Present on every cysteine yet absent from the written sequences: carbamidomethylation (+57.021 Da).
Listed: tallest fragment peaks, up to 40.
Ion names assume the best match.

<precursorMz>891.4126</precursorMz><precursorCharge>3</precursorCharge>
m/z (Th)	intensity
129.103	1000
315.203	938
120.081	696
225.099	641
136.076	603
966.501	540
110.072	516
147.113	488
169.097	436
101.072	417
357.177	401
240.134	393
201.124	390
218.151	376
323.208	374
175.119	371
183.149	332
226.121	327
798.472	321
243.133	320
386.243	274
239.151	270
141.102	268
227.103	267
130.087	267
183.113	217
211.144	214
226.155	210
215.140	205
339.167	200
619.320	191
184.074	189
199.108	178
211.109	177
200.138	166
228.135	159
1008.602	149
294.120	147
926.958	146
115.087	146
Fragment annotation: -
ID: unknown
Measured neutral mass: 2671.216 Da

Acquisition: Taxonomy: Neurospora crassa. Sample details: strain: FGSC 2489; genotype: wild type; medium: Vogel's salts, pre-grown on 2% sucrose; treatment: cellobiose; dose: 0.5%; time: 2 minute; extract: IMAC phosphopeptide enrichment. Analysis was carried out on Q Exactive.